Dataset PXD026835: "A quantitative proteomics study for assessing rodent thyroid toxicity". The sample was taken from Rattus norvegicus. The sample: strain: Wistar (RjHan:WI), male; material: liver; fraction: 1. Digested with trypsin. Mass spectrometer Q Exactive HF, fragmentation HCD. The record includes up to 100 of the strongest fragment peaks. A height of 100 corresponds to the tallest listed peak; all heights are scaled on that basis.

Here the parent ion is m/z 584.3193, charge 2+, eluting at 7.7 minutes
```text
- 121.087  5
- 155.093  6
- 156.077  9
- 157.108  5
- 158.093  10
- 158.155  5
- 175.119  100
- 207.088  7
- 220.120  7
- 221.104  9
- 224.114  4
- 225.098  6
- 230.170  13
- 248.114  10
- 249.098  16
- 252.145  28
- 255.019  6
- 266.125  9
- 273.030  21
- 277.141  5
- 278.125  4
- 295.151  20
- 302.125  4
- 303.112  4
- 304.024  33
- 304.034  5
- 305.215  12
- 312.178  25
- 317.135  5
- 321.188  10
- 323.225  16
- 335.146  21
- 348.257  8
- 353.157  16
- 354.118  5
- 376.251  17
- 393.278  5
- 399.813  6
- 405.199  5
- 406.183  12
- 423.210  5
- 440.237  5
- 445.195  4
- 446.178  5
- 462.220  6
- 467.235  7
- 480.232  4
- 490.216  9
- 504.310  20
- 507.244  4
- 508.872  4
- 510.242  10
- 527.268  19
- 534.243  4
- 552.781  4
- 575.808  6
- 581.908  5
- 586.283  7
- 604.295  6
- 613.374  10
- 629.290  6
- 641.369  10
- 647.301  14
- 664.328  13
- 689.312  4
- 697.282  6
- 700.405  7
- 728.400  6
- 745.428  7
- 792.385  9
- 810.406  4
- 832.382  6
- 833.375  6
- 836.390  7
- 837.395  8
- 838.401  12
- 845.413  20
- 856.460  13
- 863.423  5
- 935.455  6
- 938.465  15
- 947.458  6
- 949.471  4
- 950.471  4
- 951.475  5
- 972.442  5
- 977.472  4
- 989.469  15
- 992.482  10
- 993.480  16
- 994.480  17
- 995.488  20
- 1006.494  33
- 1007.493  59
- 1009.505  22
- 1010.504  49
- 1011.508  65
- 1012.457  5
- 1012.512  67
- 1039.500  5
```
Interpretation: (+304.21)-AQHSQHR (99%)
Elemental formula: C42[13C]7H79N17[15N]2O14 | Monoisotopic mass: 1166.6229 Da | Precursor error: +0.9 ppm | Share of listed intensity explained: 31% | Cleavages seen: 6 of 6 | Protein: Glutamate dehydrogenase 1, mitochondrial (Glud1, P10860) | Position in protein: 137-143 | Species: Rattus norvegicus | Neutral mass: 1166.624 Da | Stretches of unproven order: none
Assignments: 157.11 = y1-H2O, 158.09 = y1-NH3, 175.12 = y1, 295.15 = y2-NH3, 305.22 = intact tag, 312.18 = y2, 335.15 = int. QHS-H2O, 348.26 = a1, 353.16 = int. QHS, 376.25 = b1, 423.21 = y3-NH3, 440.24 = y3, 490.22 = int. HSQH, 504.31 = b2, 510.24 = y4-NH3, 527.27 = y4, 575.81 = prec-NH3^2, 613.37 = a3, 641.37 = b3, 647.30 = y5-NH3, 664.33 = y5, 700.41 = a4, 728.40 = b4, 792.39 = y6, 856.46 = b5